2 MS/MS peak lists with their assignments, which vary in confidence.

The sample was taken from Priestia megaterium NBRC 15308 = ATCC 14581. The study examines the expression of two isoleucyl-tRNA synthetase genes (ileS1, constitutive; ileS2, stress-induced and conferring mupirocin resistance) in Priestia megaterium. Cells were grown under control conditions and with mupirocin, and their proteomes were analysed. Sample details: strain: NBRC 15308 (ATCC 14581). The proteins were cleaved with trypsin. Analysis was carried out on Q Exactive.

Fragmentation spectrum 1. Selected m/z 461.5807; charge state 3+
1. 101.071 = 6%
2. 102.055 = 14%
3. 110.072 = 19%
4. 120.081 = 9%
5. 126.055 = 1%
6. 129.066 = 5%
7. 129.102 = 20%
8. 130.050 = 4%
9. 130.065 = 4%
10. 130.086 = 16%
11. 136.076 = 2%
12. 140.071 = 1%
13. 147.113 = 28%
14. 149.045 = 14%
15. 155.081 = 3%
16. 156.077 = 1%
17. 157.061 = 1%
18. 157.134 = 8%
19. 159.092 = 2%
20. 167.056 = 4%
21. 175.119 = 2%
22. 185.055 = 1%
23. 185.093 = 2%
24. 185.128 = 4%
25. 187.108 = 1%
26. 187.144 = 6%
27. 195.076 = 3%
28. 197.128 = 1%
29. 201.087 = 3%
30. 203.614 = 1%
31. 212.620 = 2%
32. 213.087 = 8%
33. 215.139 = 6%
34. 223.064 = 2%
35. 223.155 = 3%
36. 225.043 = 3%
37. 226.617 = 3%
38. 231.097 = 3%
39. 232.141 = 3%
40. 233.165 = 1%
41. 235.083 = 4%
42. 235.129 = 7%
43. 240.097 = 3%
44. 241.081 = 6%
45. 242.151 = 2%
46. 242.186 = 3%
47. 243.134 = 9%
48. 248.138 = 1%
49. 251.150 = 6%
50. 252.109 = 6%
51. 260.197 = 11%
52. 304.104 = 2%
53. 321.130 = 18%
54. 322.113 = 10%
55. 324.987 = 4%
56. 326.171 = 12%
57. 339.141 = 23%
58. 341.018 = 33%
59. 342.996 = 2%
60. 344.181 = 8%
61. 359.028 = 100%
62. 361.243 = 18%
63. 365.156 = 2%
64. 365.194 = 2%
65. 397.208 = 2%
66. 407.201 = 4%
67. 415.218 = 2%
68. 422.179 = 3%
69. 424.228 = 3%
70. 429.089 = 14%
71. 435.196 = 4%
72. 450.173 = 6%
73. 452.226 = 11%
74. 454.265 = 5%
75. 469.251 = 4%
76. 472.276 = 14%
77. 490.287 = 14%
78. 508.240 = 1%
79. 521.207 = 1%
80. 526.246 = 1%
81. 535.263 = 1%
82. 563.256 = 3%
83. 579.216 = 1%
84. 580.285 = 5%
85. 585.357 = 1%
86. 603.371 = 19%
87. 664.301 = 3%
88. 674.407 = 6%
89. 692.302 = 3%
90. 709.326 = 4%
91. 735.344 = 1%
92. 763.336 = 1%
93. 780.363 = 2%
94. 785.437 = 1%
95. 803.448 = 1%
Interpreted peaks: 147.113 -> y1 +K, 260.197 -> y2 +L, 361.243 -> y3 +T, 490.287 -> y4 +E, 603.371 -> y5 +L, 674.407 -> y6 +A, 803.448 -> y7 +E, 339.141 -> b3 +SNH, 452.226 -> b4 +L, 226.617 -> b4 2+, 580.285 -> b5 +Q, 709.326 -> b6 +E, 780.363 -> b7 +A, 129.102 -> y1-H2O, 130.086 -> y1-NH3, 242.186 -> y2-H2O, 472.276 -> y4-H2O, 585.357 -> y5-H2O, 785.437 -> y7-H2O, 185.055 -> b2-NH3, 321.130 -> b3-H2O, 322.113 -> b3-NH3, 435.196 -> b4-NH3, 563.256 -> b5-NH3, 692.302 -> b6-NH3, 763.336 -> b7-NH3, 424.228 -> a4, 326.171 -> internal LET-H2O, 344.181 -> internal LET, 365.194 -> internal NHL, 415.218 -> internal ALET, 101.071 -> Imm-Q, 102.055 -> Imm-E, 110.072 -> Imm-H
Proposed sequence: SNHLQEALETLK - firm
Precursor error: +0.1 ppm; Residues whose order the peaks leave open: S1-H3

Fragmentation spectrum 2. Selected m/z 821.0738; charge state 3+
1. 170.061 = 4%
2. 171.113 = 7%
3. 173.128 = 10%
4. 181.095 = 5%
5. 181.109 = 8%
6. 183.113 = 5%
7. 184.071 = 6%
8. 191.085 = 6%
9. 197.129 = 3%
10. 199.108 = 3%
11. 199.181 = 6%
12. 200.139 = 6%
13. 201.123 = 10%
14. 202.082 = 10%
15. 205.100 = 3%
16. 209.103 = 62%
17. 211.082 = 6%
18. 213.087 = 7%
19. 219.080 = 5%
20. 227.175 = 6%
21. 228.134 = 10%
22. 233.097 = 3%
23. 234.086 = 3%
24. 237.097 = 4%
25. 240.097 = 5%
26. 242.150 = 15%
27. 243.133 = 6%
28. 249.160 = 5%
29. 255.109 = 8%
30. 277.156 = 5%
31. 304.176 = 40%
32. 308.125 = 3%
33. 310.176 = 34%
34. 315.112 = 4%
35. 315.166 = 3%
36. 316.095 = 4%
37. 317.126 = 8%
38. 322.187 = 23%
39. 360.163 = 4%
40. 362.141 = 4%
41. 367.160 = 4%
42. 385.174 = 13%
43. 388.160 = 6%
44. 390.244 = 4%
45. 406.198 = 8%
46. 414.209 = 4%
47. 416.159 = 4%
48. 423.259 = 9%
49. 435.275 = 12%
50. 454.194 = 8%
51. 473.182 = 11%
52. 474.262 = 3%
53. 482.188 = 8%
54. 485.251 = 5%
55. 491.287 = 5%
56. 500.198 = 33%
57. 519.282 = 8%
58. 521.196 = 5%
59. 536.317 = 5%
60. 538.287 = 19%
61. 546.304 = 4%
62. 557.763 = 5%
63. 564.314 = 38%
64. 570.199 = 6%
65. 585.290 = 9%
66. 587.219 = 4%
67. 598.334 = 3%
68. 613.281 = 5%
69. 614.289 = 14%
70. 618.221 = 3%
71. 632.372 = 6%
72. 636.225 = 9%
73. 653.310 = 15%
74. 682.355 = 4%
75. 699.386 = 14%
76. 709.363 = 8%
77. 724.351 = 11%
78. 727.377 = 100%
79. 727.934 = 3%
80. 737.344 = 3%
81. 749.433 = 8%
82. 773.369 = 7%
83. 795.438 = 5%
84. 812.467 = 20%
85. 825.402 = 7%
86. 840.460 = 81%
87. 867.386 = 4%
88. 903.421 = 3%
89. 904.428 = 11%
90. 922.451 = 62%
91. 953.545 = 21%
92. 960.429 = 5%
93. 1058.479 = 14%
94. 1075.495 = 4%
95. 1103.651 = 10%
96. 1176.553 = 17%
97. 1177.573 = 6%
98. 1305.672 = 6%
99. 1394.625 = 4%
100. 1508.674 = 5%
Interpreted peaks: 310.176 -> y2 +YK, 423.259 -> y3 +I, 538.287 -> y4 +D, 653.310 -> y5 +D, 724.351 -> y6 +A, 825.402 -> y7 +T, 922.451 -> y8 +P, 1176.553 -> y10 +TH[Oxidation], 1394.625 -> y12 +SM, 1508.674 -> y13 +N, 209.103 -> b2 +HA, 322.187 -> b3 +I, 435.275 -> b4 +L, 564.314 -> b5 +E, 727.377 -> b6 +Y, 840.460 -> b7 +L, 953.545 -> b8 +I, 1058.479 -> y9-NH3, 304.176 -> b3-H2O, 546.304 -> b5-H2O, 709.363 -> b6-H2O, 181.109 -> a2, 536.317 -> a5, 699.386 -> a6, 812.467 -> a7, 171.113 -> internal PT-CO, 181.095 -> internal PT-H2O, 184.071 -> internal NS-H2O, 191.085 -> internal SM-CO, 199.108 -> internal PT, 199.181 -> internal IL-CO, 200.139 -> internal IN-CO, 202.082 -> internal NS, 205.100 -> internal MT-CO, 219.080 -> internal SM, 227.175 -> internal IL, 228.134 -> internal IN, 233.097 -> internal MT, 237.097 -> internal TH[Oxidation]-H2O, 243.133 -> internal LE, 249.160 -> internal YL-CO, 255.109 -> internal TH[Oxidation], 277.156 -> internal YL, 315.166 -> internal INS, 385.174 -> internal PTAD, 406.198 -> internal LEY, 473.182 -> internal SMTH[Oxidation], 500.198 -> internal PTADD, 519.282 -> internal ILEY, 613.281 -> internal PTADDI
Proposed sequence: HAILEYLINSMTH[Oxidation]PTADDIYK - fair; alternatively HAILEYLINSM[Oxidation]THPTADDIYK - speculative
The site of the modification is ambiguous.